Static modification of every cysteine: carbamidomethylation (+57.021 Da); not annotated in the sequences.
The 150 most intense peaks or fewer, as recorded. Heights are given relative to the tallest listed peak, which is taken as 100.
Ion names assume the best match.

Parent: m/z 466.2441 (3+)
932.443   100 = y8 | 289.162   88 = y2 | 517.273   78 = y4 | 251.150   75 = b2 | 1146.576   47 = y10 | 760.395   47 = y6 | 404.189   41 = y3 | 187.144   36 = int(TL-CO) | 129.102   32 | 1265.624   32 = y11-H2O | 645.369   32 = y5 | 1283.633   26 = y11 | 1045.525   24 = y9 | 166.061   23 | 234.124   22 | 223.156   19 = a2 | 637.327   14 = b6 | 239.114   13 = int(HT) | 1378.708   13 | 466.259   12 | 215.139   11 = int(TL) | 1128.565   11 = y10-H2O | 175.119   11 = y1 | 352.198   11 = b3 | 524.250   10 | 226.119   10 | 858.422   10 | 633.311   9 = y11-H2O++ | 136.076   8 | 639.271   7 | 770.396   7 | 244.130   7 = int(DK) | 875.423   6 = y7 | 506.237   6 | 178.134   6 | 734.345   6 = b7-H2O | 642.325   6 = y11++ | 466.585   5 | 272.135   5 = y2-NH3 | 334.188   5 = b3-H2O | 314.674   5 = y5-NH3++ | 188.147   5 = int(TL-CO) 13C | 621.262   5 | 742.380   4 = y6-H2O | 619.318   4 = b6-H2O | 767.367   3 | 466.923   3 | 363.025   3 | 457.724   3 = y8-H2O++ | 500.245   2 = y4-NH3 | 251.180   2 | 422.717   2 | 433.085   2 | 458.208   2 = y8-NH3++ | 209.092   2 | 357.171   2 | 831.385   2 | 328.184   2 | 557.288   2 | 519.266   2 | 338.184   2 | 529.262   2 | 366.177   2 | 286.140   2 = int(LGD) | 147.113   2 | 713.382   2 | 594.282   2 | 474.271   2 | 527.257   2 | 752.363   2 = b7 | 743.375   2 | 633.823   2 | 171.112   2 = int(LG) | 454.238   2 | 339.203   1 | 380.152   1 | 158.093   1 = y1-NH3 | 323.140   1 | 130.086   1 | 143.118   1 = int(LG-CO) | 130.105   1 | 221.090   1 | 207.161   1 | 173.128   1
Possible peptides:
#1 LHTLGDDKLDNR (99%)
Modifications: none; Chemical formula: C58H97N19O21; Theoretical neutral mass: 1395.7106 Da; Matched intensity: 77%; Neutral mass: 1395.710 Da; Residues the ladder does not order: none

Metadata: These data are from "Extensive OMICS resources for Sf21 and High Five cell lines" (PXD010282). The study's record names Spodoptera frugiperda and Trichoplusia ni. Conditions of this sample: strain: High Five; material: cells; extract: tryptic peptides, high pH reversed-phase prefractionated; method: MaxQuant Andromeda peak list, HCD FTMS. Cleavage enzyme: trypsin. Processing: isotope clusters collapsed and converted to charge 1; other peaks left as measured.